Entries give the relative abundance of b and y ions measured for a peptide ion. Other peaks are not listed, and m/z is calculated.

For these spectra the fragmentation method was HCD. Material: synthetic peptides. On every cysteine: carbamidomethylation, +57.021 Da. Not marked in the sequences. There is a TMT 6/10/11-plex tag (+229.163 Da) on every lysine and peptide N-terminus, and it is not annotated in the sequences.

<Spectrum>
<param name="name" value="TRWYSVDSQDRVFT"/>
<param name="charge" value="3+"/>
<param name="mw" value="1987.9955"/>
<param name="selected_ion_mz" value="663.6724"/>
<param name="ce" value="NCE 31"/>
<productMz>244.163 267.134 462.250 511.785 522.303 569.298 612.814 637.330 676.843 734.357 765.389 852.421 967.448</productMz>
<intensity>10 10 5 10 19 100 5 5 10 33 5 43 14</intensity>
<ion>"b2^2+" "y2" "b5^2+" "b6^2+" "y4" "b7^2+" "b8^2+" "y5" "b9^2+" "b10^2+" "y6" "y7" "y8"</ion>
</Spectrum>

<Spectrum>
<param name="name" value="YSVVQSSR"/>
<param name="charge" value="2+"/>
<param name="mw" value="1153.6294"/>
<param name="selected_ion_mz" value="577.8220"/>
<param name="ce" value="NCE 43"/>
<productMz>175.119 262.151 349.183 393.234 477.242 480.266 576.310 579.334 675.378 678.402 762.410 806.461 893.493</productMz>
<intensity>78 12 11 29 11 58 13 100 10 61 38 17 4</intensity>
<ion>"y1" "y2" "y3" "b1" "y4" "b2" "y5" "b3" "y6" "b4" "y7" "b5" "b6"</ion>
</Spectrum>

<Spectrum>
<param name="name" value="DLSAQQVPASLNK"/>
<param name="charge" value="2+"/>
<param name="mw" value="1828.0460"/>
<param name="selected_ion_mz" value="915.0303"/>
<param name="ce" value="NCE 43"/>
<productMz>345.197 376.276 458.281 490.319 545.313 603.403 616.350 690.435 744.409 858.525 872.468 957.593 971.536</productMz>
<intensity>100 26 35 27 65 11 39 15 51 40 46 4 11</intensity>
<ion>"b1" "y1" "b2" "y2" "b3" "y3" "b4" "y4" "b5" "y6" "b6" "y7" "b7"</ion>
</Spectrum>

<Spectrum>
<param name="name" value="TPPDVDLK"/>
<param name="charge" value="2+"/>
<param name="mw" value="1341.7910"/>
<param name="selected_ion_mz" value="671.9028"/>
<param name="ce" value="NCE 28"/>
<productMz>331.218 376.276 458.271 489.360 506.797 604.387 640.350 703.455 739.419 818.482 854.446 915.535 967.530 1012.588</productMz>
<intensity>83 9 5 36 100 5 20 19 1 2 15 5 1 42</intensity>
<ion>"b1" "y1" "y6^2+" "y2" "y7^2+" "y3" "b4" "y4" "b5" "y5" "b6" "y6" "b7" "y7"</ion>
</Spectrum>

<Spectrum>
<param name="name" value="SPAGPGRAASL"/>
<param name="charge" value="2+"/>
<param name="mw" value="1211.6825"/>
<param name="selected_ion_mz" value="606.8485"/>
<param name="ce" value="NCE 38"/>
<productMz>132.102 219.134 290.171 317.202 414.255 426.748 448.751 462.267 485.292 497.785 541.301 542.314 574.331 671.383 696.388 728.405 799.442 896.495</productMz>
<intensity>5 17 2 100 1 31 8 5 25 10 21 43 2 9 7 13 8 84</intensity>
<ion>"y1" "y2" "y3" "b1" "b2" "b7^2+" "y10^2+" "b8^2+" "b3" "b9^2+" "b10^2+" "b4" "y6" "y7" "b6" "y8" "y9" "y10"</ion>
</Spectrum>

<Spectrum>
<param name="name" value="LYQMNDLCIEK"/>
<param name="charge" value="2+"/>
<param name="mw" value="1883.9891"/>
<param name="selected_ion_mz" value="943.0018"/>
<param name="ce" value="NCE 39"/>
<productMz>343.254 376.276 505.318 506.318 618.402 634.376 765.417 778.433 879.460 891.517 994.487 1006.544 1107.571 1120.587 1251.627 1267.601 1379.686 1380.685 1509.728 1542.749</productMz>
<intensity>100 56 34 63 16 57 14 20 13 18 66 6 10 7 5 10 2 2 2 2</intensity>
<ion>"b1" "y1" "y2" "b2" "y3" "b3" "b4" "y4" "b5" "y5" "b6" "y6" "b7" "y7" "y8" "b8" "y9" "b9" "b10" "y10"</ion>
</Spectrum>

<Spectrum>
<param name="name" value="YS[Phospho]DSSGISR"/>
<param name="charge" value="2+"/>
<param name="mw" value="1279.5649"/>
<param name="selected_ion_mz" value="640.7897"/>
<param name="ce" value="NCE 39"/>
<productMz>175.119 262.151 375.235 393.234 432.257 519.289 560.232 606.321 675.259 721.348 762.291 888.346 906.344 1019.428</productMz>
<intensity>63 12 3 24 11 9 2 100 6 14 1 5 4 2</intensity>
<ion>"y1" "y2" "y3" "b1" "y4" "y5" "b2" "y6" "b3" "y7" "b4" "y8" "b6" "b7"</ion>
</Spectrum>